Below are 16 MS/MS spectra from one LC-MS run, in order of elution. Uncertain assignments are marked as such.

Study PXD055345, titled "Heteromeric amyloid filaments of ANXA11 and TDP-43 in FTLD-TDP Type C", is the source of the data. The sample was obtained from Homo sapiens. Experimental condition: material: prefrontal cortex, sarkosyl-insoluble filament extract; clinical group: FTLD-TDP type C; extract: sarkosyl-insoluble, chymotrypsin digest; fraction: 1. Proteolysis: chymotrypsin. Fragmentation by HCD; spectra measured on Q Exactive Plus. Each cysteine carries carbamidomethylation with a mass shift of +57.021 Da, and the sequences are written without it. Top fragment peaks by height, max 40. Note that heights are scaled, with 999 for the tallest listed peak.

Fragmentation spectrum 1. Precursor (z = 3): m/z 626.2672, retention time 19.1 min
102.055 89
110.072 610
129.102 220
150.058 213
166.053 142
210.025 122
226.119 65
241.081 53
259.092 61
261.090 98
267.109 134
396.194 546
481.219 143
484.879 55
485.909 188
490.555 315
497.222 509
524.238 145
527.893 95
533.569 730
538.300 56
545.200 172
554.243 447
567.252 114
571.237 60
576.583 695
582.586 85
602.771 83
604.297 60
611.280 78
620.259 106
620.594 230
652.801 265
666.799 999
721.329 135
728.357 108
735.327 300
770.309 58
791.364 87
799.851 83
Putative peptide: RREAYDSDNPQHEEM (confident, 99%)
Modifications: none
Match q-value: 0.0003
Organism: Homo sapiens
Observed mass: 1875.780 Da
Fragment annotation:
150.058: y(1)
545.200: y(4)
770.309: y(6)
396.194: b(6)++
497.222: b(8)++
554.243: b(9)++
602.771: b(10)++
666.799: b(11)++
735.327: b(12)++
799.851: b(13)++
261.090: y(2)-H2O
620.259: prec-H2O+++
620.594: prec-NH3+++
226.119: internal PQ
241.081: internal EE-H2O
259.092: internal EE
267.109: internal HE
102.055: imm(E)
110.072: imm(H)

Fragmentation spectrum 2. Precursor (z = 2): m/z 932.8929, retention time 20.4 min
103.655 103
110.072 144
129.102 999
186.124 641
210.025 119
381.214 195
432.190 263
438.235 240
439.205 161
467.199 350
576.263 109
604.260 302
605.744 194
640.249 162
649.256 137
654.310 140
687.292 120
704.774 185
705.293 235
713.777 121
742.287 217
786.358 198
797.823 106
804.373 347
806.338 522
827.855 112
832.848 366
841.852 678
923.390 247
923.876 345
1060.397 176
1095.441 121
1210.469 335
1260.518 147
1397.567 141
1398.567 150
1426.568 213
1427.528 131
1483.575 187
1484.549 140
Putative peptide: SGGQHHTVCMDSEGKAY at M+1 (confident, 99%)
Modifications: only the fixed ones
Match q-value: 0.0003
Organism: Homo sapiens
Observed mass: 1863.771 Da (M+1 peak)
Fragment annotation:
381.214: y(3)
438.235: y(4)
654.310: y(6)
1060.397: y(9)
1260.518: y(11)
1397.567: y(12)
467.199: b(5)
604.260: b(6)
705.293: b(7)
804.373: b(8)
1095.441: b(10)
1210.469: b(11)
605.744: b(11)++
649.256: b(12)++
1426.568: b(13)
713.777: b(13)++
1483.575: b(14)
742.287: b(14)++
806.338: b(15)++
841.852: b(16)++
687.292: b(7)-H2O
786.358: b(8)-H2O
640.249: b(12)-H2O++
704.774: b(13)-H2O++
797.823: b(15)-NH3++
832.848: b(16)-H2O++
439.205: a(5)
576.263: a(6)
923.390: prec-H2O++
923.876: prec-NH3++
186.124: internal GK
110.072: imm(H)
1398.567: y(12) 13C

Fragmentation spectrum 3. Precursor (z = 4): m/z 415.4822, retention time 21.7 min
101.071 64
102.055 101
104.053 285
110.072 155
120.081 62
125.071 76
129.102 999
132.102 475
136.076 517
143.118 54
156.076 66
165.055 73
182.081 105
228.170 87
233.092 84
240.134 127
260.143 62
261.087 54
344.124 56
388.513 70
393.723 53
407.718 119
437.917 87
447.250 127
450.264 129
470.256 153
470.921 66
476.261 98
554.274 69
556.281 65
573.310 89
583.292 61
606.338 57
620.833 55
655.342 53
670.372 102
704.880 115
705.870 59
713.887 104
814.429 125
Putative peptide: VKEKEEAIQRQSTL (probable, 90%)
Modifications: none
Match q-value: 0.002
Organism: Homo sapiens
Observed mass: 1657.900 Da
Fragment annotation:
132.102: y(1)
228.170: b(2)
814.429: b(7)
407.718: b(7)++
606.338: b(10)++
670.372: b(11)++
447.250: b(11)+++
713.887: b(12)++
476.261: b(12)+++
704.880: b(12)-H2O++
101.071: imm(Q)
102.055: imm(E)

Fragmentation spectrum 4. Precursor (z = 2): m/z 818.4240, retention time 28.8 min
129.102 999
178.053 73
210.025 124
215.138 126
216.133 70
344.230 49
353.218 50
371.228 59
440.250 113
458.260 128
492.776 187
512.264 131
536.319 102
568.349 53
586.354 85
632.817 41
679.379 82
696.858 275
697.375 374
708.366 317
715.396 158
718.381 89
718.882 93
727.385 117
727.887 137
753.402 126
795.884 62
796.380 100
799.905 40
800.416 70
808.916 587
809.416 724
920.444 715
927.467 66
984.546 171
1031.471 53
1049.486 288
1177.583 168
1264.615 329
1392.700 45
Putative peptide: ELKSKEPDGDRVVY at M+1 (confident, 99%)
Modifications: none
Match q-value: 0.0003
Organism: Homo sapiens
Observed mass: 1634.833 Da (M+1 peak)
Fragment annotation:
536.319: y(4)
708.366: y(6)
920.444: y(8)
1049.486: y(9)
1177.583: y(10)
1264.615: y(11)
632.817: y(11)++
1392.700: y(12)
696.858: y(12)++
753.402: y(13)++
371.228: b(3)
458.260: b(4)
586.354: b(5)
715.396: b(6)
727.385: b(13)++
1031.471: y(9)-H2O
353.218: b(3)-H2O
440.250: b(4)-H2O
568.349: b(5)-H2O
718.381: b(13)-H2O++
215.138: a(2)
808.916: prec-H2O++
216.133: internal KS
344.230: internal KSK
718.882: b(13)-H2O++ 13C
727.887: b(13)++ 13C
809.416: prec-H2O++ 13C

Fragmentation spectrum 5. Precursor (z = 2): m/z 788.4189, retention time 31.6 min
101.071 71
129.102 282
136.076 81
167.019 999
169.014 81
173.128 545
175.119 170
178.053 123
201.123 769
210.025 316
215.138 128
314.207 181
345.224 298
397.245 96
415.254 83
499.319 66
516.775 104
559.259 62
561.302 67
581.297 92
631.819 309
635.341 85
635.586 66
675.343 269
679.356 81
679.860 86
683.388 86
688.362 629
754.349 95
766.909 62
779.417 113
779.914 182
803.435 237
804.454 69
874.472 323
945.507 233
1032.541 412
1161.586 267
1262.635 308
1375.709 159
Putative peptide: TVLTESAAKNTDAVR (confident, 99%)
Modifications: none
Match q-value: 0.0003
Organism: Homo sapiens
Observed mass: 1574.823 Da
Fragment annotation:
175.119: y(1)
345.224: y(3)
561.302: y(5)
675.343: y(6)
803.435: y(7)
874.472: y(8)
945.507: y(9)
1032.541: y(10)
516.775: y(10)++
1161.586: y(11)
581.297: y(11)++
1262.635: y(12)
631.819: y(12)++
1375.709: y(13)
688.362: y(13)++
201.123: b(2)
314.207: b(3)
415.254: b(4)
679.356: y(13)-H2O++
397.245: b(4)-H2O
173.128: a(2)
779.417: prec-H2O++
779.914: prec-NH3++
215.138: internal LT
679.860: y(13)-H2O++ 13C

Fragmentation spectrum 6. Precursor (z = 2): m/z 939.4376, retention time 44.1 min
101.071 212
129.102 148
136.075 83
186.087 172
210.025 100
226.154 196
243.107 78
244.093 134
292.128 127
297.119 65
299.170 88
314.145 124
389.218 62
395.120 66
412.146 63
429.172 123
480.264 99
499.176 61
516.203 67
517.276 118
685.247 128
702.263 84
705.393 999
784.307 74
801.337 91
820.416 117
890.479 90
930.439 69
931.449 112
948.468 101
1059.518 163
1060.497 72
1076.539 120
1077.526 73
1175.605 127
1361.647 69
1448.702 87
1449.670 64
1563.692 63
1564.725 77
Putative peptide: ANQDSGEVQQDPKYQGL at M+1 (confident, 99%)
Modifications: none
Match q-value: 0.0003
Organism: Homo sapiens
Observed mass: 1876.861 Da (M+1 peak)
Fragment annotation:
705.393: y(6)
820.416: y(7)
948.468: y(8)
1076.539: y(9)
1175.605: y(10)
1448.702: y(13)
186.087: b(2)
314.145: b(3)
429.172: b(4)
516.203: b(5)
702.263: b(7)
801.337: b(8)
299.170: y(3)-H2O
931.449: y(8)-NH3
1059.518: y(9)-NH3
297.119: b(3)-NH3
412.146: b(4)-NH3
499.176: b(5)-NH3
685.247: b(7)-NH3
784.307: b(8)-NH3
226.154: internal PK
243.107: internal NQ
244.093: internal QD
292.128: internal YQ
389.218: internal PKY
517.276: internal PKYQ
101.071: imm(Q)
136.075: imm(Y)

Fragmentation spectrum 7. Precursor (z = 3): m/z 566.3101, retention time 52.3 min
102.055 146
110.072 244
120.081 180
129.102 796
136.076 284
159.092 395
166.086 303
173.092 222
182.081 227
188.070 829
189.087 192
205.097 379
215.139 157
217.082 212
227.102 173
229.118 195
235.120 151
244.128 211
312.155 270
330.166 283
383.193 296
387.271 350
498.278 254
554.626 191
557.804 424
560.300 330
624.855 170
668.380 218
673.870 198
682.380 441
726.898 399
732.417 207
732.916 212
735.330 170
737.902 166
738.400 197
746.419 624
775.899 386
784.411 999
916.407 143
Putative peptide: KDMIARPRQPVAQW at M+1 (probable, 90%)
Modifications: none
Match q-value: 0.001
Organism: Homo sapiens
Observed mass: 1695.908 Da (M+1 peak)
Fragment annotation:
205.097: y(1)
726.898: y(12)++
784.411: y(13)++
244.128: b(2)
682.380: b(12)++
746.419: b(13)++
775.899: y(13)-NH3++
227.102: b(2)-NH3
673.870: b(12)-NH3++
737.902: b(13)-NH3++
560.300: prec-NH3+++
159.092: imm(W)
738.400: b(13)-NH3++ 13C

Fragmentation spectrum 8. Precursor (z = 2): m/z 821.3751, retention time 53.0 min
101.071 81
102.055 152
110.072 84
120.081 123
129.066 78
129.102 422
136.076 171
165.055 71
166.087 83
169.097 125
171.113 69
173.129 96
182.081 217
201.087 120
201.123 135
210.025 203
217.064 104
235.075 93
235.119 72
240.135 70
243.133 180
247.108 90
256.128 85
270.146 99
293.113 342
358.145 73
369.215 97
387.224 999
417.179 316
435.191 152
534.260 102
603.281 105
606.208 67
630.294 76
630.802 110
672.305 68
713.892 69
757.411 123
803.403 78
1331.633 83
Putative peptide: VGIGAQKPYDDDAEY at M+1 (possible, 60%)
Observed mass: 1640.736 Da (M+1 peak)
Fragment annotation:
182.081: y(1)
630.294: b(12)++
293.113: y(2)-H2O
129.102: a(2)
606.208: internal PYDDD
101.071: imm(Q)
102.055: imm(E)
136.076: imm(Y)

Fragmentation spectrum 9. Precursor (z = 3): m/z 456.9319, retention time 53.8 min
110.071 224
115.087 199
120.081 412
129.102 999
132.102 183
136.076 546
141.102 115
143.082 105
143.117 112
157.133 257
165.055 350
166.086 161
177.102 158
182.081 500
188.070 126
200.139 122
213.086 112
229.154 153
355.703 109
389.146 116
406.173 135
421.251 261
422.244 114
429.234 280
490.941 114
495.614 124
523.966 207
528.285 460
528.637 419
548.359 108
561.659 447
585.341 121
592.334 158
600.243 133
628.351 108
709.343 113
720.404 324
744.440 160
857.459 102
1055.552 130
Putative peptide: LAKPTHGDIIRF at M+1 (confident, 99%)
Modifications: none
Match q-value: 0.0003
Organism: Homo sapiens
Observed mass: 1367.774 Da (M+1 peak)
Fragment annotation:
166.086: y(1)
548.359: y(4)
720.404: y(6)
857.459: y(7)
429.234: y(7)++
1055.552: y(9)
528.285: y(9)++
592.334: y(10)++
157.133: a(2)
110.071: imm(H)
120.081: imm(F)

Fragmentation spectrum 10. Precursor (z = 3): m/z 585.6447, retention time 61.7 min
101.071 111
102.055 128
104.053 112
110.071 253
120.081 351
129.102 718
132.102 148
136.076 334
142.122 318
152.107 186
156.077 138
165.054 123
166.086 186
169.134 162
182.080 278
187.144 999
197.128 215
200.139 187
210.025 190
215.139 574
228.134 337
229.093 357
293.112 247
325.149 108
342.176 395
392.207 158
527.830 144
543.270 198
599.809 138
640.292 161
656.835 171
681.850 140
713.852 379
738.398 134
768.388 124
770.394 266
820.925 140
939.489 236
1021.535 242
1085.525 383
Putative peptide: LTINNIGIM(ox)KGGSKEY at M+1 (confident, 99%)
Modifications: oxidation on M9
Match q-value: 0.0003
Organism: Homo sapiens
Observed mass: 1753.912 Da (M+1 peak)
Fragment annotation:
182.080: y(1)
640.292: y(6)
768.388: y(7)
1085.525: y(10)
543.270: y(10)++
599.809: y(11)++
656.835: y(12)++
713.852: y(13)++
770.394: y(14)++
820.925: y(15)++
215.139: b(2)
293.112: y(2)-H2O
1021.535: y(10)-CH4SO
681.850: y(13)-CH4SO++
738.398: y(14)-CH4SO++
197.128: b(2)-H2O
187.144: a(2)
200.139: internal IN-CO
228.134: internal IN
229.093: internal NN
342.176: internal INN
102.055: imm(E)
104.053: imm(M)
136.076: imm(Y)

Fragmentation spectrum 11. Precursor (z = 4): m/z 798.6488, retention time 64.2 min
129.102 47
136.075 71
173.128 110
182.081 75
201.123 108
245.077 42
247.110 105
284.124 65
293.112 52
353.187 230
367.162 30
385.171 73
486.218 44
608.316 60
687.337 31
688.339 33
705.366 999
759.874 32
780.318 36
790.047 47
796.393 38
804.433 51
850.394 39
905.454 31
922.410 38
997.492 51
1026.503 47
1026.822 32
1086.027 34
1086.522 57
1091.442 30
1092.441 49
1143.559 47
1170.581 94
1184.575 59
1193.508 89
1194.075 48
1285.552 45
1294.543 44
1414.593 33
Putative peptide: LSDGSVQYPITKPREPCGGQNTVPGVRNY at M+2 (probable, 85%)
Modifications: only the fixed ones
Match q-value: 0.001
Organism: Homo sapiens
Observed mass: 3190.566 Da (M+2 peak)
Fragment annotation:
182.081: y(1)
608.316: y(5)
705.366: y(6)
353.187: y(6)++
804.433: y(7)
1170.581: y(21)++
201.123: b(2)
687.337: b(7)
850.394: b(8)
1086.027: b(20)++
688.339: y(6)-NH3
1143.559: b(11)-H2O
1184.575: b(22)-H2O++
173.128: a(2)
136.075: imm(Y)
1086.522: b(20)++ 13C

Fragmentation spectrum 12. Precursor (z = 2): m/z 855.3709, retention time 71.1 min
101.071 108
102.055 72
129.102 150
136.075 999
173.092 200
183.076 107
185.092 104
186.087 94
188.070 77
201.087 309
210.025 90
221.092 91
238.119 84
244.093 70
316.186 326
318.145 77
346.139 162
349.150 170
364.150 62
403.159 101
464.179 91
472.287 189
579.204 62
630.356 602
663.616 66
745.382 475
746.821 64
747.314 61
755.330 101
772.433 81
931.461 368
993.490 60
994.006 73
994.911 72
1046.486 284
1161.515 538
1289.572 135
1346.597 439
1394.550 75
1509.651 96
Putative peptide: EAYGQDDWN(deam)GTRPSL (confident, 99%)
Modifications: deamidation on N9
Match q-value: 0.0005
Organism: Homo sapiens
Observed mass: 1708.727 Da
Fragment annotation:
316.186: y(3)
472.287: y(4)
630.356: y(6)
745.382: y(7)
931.461: y(8)
1046.486: y(9)
1161.515: y(10)
1289.572: y(11)
1346.597: y(12)
1509.651: y(13)
755.330: y(13)++
201.087: b(2)
364.150: b(3)
1394.550: b(12)
746.821: y(13)-NH3++
183.076: b(2)-H2O
346.139: b(3)-H2O
403.159: b(4)-H2O
102.055: a(1)
173.092: a(2)
185.092: internal PS
186.087: internal GQ
221.092: internal YG
244.093: internal QD
349.150: internal YGQ
464.179: internal YGQD
101.071: imm(Q)
136.075: imm(Y)

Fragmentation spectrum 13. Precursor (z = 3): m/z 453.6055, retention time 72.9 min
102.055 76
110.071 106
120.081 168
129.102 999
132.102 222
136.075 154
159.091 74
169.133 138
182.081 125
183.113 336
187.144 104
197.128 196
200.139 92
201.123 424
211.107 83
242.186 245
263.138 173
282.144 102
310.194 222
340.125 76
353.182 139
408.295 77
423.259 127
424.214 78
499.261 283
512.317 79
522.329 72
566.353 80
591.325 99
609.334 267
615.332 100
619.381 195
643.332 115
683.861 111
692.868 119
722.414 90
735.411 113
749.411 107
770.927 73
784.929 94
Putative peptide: EVAAAKGLPVLKY (probable, 90%)
Modifications: none
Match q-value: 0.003
Organism: Homo sapiens
Observed mass: 1357.795 Da
Fragment annotation:
182.081: y(1)
423.259: y(3)
522.329: y(4)
619.381: y(5)
310.194: y(5)++
211.107: b(2)-H2O
282.144: b(3)-H2O
353.182: b(4)-H2O
609.334: b(7)-H2O
722.414: b(8)-H2O
102.055: a(1)
201.123: a(2)
136.075: imm(Y)

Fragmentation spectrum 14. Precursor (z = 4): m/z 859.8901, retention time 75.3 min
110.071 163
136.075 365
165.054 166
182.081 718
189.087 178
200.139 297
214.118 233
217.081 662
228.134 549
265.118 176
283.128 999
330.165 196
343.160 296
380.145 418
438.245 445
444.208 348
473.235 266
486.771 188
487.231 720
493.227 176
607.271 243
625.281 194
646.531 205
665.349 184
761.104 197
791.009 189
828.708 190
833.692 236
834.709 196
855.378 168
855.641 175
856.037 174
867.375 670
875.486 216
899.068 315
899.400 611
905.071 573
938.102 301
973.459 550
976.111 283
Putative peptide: HSRSKS(ph)PLPPEEEAKDEEEDQTLVNLDTY (possible, 55%); else HS(ph)RSKSPLPPEEEAKDEEEDQTLVNLDTY (unlikely, 15%); else HSRS(ph)KSPLPPEEEAKDEEEDQTLVNLDTY (unlikely, 15%)
Localization is not certain.
Organism: Homo sapiens
Observed mass: 3435.531 Da
Fragment annotation, assuming the first:
182.081: y(1)
283.128: y(2)
625.281: y(5)
973.459: b(8)
487.231: b(8)++
791.009: b(20)+++
833.692: b(21)+++
867.375: b(22)+++
905.071: b(23)+++
976.111: b(25)+++
265.118: y(2)-H2O
380.145: y(3)-H2O
493.227: y(4)-H2O
607.271: y(5)-H2O
665.349: b(6)-H3PO4
875.486: b(8)-H3PO4
438.245: b(8)-H3PO4++
486.771: b(9)-H3PO4++
189.087: internal DT-CO
200.139: internal AK
214.118: internal VN
217.081: internal DT
228.134: internal NL
330.165: internal LDT
343.160: internal NLD
444.208: internal EAKD
110.071: imm(H)
136.075: imm(Y)

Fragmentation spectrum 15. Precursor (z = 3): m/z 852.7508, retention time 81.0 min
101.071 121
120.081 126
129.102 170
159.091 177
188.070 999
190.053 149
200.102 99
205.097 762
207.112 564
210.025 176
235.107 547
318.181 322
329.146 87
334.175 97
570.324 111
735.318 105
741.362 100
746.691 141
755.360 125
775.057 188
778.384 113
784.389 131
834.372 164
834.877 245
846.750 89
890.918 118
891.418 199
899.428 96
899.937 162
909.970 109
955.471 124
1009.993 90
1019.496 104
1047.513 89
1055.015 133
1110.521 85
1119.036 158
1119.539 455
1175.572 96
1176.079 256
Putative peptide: SFVN(deam)CKKALETCGGDLKQAEIW at M+1 (possible, 55%); else SFVNCKKALETCGGDLKQAEIW at M+2 (unlikely, 25%); else SFVNCKKALETCGGDLKQ(deam)AEIW at M+1 (unlikely, 10%)
Either deamidation, or the instrument picked a heavier isotope.
Organism: Homo sapiens
Observed mass: 2555.231 Da (M+1 peak)
Fragment annotation, assuming the first:
205.097: y(1)
318.181: y(2)
909.970: y(16)++
741.362: y(19)+++
235.107: b(2)
334.175: b(3)
834.877: b(15)++
891.418: b(16)++
955.471: b(17)++
1019.496: b(18)++
1055.015: b(19)++
1119.539: b(20)++
1176.079: b(21)++
1110.521: b(20)-H2O++
207.112: a(2)
846.750: prec-NH3+++
200.102: internal QA
329.146: internal QAE
101.071: imm(Q)
120.081: imm(F)
159.091: imm(W)

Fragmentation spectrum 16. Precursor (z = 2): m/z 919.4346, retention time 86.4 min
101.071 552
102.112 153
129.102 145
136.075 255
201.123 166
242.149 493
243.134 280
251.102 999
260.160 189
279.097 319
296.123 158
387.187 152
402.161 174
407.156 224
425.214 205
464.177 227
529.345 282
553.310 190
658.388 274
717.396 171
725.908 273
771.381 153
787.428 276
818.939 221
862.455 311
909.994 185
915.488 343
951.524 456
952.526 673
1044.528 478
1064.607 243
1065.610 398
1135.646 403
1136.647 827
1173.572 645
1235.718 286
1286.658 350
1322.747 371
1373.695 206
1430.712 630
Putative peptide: DYQGSLEEQEERIQL at M+1 (confident, 99%)
Modifications: none
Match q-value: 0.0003
Organism: Homo sapiens
Observed mass: 1836.855 Da (M+1 peak)
Fragment annotation:
260.160: y(2)
529.345: y(4)
658.388: y(5)
787.428: y(6)
915.488: y(7)
1044.528: y(8)
1173.572: y(9)
1286.658: y(10)
1373.695: y(11)
1430.712: y(12)
279.097: b(2)
407.156: b(3)
464.177: b(4)
242.149: y(2)-H2O
243.134: y(2)-NH3
771.381: y(13)-NH3++
251.102: a(2)
201.123: internal SL
387.187: internal GSLE
101.071: imm(Q)
136.075: imm(Y)